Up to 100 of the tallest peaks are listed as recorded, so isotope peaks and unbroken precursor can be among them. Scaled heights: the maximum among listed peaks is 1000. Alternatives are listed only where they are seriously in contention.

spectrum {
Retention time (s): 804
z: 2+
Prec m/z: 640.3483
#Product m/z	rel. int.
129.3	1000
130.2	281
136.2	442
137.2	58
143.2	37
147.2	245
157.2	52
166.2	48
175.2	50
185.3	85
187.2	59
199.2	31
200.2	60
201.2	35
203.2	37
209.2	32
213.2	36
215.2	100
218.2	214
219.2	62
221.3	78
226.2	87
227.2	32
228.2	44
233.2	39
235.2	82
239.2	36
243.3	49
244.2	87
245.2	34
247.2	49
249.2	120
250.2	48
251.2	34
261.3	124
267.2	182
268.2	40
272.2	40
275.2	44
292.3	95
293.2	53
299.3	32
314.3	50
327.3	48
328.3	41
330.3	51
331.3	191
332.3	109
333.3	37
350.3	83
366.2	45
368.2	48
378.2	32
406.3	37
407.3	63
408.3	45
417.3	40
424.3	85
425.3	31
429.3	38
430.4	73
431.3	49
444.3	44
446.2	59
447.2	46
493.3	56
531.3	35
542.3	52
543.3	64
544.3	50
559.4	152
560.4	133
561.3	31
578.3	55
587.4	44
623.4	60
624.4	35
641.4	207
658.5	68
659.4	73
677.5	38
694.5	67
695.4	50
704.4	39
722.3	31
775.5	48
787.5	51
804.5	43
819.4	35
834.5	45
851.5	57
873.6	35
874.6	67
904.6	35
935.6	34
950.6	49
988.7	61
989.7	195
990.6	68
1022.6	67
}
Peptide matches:
1. YKDSENLVIAK: 99%
Molecular formula: C57H94N14O19
Monoisotopic mass: 1278.6820 Da
Precursor error: +0.1 ppm
Observed mass: 1278.682 Da
Residues the ladder does not order: Y1-K2, S4-E5, N6-L7
Fragment annotation: 129.3 -> y1-H2O, 147.2 -> y1, 200.2 -> y2-H2O, 218.2 -> y2, 275.2 -> b2-NH3, 292.3 -> b2, 314.3 -> y3-NH3, 331.3 -> y3, 407.3 -> b3, 430.4 -> y4, 623.4 -> b5, 873.6 -> y8, 988.7 -> y9

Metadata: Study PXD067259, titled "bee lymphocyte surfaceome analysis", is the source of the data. The sample under study is from Apis mellifera. Sample conditions: material: hemocytes; extract: cell-surface tryptic shaving peptides. Digestion of the proteins employed trypsin. Acquisition details: instrument Orbitrap Exploris 240, fragmentation HCD. Low-resolution MS/MS; allow 0.5 m/z on fragment masses.